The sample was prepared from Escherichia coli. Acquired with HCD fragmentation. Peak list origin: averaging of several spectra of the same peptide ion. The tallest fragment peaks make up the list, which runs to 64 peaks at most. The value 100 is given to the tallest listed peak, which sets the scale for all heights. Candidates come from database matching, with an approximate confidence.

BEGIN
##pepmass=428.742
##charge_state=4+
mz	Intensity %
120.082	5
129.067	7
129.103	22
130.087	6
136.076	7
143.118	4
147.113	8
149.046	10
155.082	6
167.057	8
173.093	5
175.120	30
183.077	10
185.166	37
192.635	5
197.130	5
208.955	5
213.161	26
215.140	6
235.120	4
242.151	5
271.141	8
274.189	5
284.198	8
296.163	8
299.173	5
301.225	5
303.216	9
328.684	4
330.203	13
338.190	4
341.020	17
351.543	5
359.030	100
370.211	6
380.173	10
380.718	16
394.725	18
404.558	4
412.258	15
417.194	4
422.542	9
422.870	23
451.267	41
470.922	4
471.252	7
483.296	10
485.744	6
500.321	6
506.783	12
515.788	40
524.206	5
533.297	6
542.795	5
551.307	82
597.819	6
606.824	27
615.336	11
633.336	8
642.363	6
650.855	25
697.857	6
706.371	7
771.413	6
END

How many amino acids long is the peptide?
Length: 15 residues.

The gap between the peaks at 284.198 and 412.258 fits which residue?
Observed 128.060, residue mass 128.059, matched to glutamine (Q).

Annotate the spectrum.
y1: 175.12
a2: 185.17
b2: 213.16
int. AQA: 271.14
b3: 284.20
int. VAQ: 299.17
y2: 303.22
y5++: 330.20
int. VAQA: 370.21
y6++: 394.73
b4: 412.26
y7++: 451.27
b5: 483.30
y8-H2O++: 506.78
y8++: 515.79
y9-NH3++: 542.80
y9++: 551.31
y10-NH3++: 606.82
y10++: 615.34
y11++: 650.86
y12-NH3++: 706.37
y6-NH3: 771.41

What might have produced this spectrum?
IVAQAQAEIEAERKR, 99%

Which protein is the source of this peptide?
ATP synthase subunit b (atpF, P0ABA0), residues 101 to 115.

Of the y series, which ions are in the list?
y1, y2, y5, y6, y7, y8, y9, y10 and y11.